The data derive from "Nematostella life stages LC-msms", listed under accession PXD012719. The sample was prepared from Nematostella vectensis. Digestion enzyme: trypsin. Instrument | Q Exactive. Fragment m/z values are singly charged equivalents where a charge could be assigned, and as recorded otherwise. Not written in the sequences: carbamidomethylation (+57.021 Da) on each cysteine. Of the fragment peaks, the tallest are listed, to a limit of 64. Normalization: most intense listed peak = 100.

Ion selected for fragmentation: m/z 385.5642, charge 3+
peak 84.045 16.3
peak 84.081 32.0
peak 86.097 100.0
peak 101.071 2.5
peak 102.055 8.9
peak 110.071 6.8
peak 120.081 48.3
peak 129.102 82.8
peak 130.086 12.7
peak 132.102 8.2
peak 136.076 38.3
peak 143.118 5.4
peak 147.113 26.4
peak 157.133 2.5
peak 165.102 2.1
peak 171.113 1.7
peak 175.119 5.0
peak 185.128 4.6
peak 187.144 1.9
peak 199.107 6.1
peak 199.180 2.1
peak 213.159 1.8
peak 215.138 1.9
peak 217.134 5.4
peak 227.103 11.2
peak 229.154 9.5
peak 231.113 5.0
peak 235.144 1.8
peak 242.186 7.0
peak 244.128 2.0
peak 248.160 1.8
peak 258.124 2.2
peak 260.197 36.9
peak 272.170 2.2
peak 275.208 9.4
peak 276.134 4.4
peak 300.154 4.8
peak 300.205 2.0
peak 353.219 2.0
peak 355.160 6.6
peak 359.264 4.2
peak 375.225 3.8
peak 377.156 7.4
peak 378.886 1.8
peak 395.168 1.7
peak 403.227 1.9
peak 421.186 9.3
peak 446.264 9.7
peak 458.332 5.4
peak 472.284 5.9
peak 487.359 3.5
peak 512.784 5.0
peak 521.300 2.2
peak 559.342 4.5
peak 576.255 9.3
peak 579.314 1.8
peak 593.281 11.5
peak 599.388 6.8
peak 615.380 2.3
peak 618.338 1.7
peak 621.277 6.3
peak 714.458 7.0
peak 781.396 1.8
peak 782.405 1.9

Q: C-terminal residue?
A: K, that is, lysine.

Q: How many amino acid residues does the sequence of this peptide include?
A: Its length is 10 residues.

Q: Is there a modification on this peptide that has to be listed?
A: Negative.

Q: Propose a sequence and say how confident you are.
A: LKPEQLADLK, 99%

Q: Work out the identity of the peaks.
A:
84.045  imm E-H2O
84.081  imm K-NH3
86.097  imm L/I
101.071  imm Q
102.055  imm E
129.102  y(1)-H2O
130.086  y(1)-NH3
147.113  y(1)
242.186  b(2)
260.197  y(2)
300.154  int(LAD)
355.160  int(PEQ)
375.225  y(3)
446.264  y(4)
512.784  y(9)-NH3^2
521.300  y(9)^2
559.342  y(5)
579.314  b(5)-NH3

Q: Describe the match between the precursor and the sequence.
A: Referenced to the computed m/z of 385.5642, the error is +0.1 ppm.